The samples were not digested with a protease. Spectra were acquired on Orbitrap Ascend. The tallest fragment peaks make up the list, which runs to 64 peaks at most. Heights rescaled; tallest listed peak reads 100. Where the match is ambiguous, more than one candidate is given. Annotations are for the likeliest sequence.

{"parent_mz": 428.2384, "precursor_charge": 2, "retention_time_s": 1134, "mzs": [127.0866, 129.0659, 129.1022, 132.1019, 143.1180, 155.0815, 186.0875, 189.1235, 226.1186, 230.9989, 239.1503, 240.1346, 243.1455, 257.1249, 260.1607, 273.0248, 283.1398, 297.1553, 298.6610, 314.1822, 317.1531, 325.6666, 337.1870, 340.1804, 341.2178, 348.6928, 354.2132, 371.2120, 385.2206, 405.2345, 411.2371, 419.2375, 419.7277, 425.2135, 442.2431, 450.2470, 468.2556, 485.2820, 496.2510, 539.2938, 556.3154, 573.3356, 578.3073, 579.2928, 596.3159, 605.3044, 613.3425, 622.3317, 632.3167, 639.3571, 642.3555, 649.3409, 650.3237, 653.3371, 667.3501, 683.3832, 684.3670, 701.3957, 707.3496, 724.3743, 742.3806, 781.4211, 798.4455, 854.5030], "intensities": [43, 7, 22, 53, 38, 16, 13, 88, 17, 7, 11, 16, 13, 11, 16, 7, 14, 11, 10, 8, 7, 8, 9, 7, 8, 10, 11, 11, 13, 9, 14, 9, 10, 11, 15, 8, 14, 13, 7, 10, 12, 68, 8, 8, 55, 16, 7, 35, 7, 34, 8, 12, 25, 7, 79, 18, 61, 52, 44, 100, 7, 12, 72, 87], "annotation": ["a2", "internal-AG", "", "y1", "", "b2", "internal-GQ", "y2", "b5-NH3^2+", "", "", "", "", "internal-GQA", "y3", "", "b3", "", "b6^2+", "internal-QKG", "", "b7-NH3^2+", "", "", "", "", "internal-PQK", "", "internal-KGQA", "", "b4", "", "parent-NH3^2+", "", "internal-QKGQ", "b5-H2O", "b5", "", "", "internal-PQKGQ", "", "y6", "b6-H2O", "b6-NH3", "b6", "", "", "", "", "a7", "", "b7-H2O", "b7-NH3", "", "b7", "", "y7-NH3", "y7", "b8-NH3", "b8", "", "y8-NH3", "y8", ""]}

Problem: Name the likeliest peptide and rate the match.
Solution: GPQKGQAGL
Posterior probability: 99%

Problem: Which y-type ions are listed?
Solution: y1, y2, y3, y6, y7 and y8.

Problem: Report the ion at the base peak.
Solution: The signal at m/z 724.3743 corresponds to b8, namely the first 8 residues (GPQKGQAG), charge 1+.